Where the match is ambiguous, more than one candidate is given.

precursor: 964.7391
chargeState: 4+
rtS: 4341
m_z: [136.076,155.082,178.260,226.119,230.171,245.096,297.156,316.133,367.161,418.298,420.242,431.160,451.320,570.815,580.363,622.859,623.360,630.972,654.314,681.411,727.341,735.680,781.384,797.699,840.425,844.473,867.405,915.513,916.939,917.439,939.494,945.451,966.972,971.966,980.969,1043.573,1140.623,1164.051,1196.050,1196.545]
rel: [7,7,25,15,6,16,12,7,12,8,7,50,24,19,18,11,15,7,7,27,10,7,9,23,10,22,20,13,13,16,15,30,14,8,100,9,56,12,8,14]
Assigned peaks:
980.969,b15 2+
1140.623,y8
431.160,int. PM[Oxidation]AD
945.451,b14 2+
681.411,y3
451.320,y1
797.699,b19 3+
844.473,y4
867.405,b12 2+
570.815,y8 2+
580.363,y2
917.439,b13 2+ isotope
245.096,int. PM[Oxidation]
226.119,int. GAP
939.494,b5
1196.545,b19 2+ isotope
915.513,y5
916.939,b13 2+
297.156,int. PGAA
840.425,b4
727.341,b3
781.384,b10 2+
1043.573,y7
1196.050,b19 2+
971.966,b15-H2O 2+
155.082,int. PG
316.133,int. APM[Oxidation]
420.242,b1
136.076,Y immonium
735.680,b17 3+
654.314,b15 3+
Leading candidate: [TMTpro]-DC[Carbamidomethyl]FIVYQGHHGDVGAPM[Oxidation]ADVILPGAAYTEK[TMTpro] 0.99
Mods: a TMTpro tag on the N-terminus, carbamidomethylation on C2, oxidation on M17 and a TMTpro tag on K30
Calculated mass: 3854.9257 Da
Precursor mass error: +0.4 ppm
Explained intensity: 85%
Protein match: NADH-ubiquinone oxidoreductase 75 kDa subunit, mitochondrial (Ndufs1, Q91VD9)
Protein positions: 563-592

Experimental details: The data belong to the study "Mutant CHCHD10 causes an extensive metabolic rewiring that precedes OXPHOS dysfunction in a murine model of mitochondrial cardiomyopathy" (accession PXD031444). Sample from Mus musculus. The digestion used trypsin. MS2 spectra: HCD, acquired on Orbitrap Fusion Lumos.